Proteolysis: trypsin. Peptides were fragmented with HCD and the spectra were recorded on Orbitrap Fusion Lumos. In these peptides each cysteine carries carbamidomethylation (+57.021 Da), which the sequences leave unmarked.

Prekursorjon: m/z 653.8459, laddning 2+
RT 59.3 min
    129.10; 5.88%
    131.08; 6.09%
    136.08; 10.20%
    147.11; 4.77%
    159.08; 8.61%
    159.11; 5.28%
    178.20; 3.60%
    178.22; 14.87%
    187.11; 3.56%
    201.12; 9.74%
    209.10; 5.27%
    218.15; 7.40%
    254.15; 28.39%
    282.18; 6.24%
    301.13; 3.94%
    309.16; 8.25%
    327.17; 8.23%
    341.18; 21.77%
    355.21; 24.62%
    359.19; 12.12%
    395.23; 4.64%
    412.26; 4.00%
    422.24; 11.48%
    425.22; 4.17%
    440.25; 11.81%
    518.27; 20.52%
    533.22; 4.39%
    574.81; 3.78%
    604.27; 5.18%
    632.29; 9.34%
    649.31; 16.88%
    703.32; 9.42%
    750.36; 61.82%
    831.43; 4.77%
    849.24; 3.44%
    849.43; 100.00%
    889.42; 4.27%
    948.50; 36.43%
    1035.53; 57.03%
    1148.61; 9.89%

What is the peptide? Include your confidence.
GTLSVVTMYHAK
ID confidence: 99%

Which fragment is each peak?
147.11 is y1 | 218.15 is y2 | 355.21 is y3 | 518.27 is y4 | 649.31 is y5 | 750.36 is y6 | 849.43 is y7 | 425.22 is y7^2 | 948.50 is y8 | 1035.53 is y9 | 1148.61 is y10 | 574.81 is y10^2 | 159.08 is b2 | 359.19 is b4 | 129.10 is y1-18 | 201.12 is y2-17 | 632.29 is y5-17 | 831.43 is y7-18 | 254.15 is b3-18 | 341.18 is b4-18 | 440.25 is b5-18 | 131.08 is a2 | 159.11 is internal SV-28 | 187.11 is internal SV | 209.10 is internal HA | 301.13 is internal YH | 533.22 is internal TMYH | 136.08 is Imm-Y

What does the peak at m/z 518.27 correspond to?
What appears at m/z 518.27 is y4, namely the last 4 residues (YHAK), charge 1+.

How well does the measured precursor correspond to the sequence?
Using the theoretical m/z of 653.8448, one obtains an error of +1.6 ppm.

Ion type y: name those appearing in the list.
y1, y2, y3, y4, y5, y6, y7, y8, y9 and y10.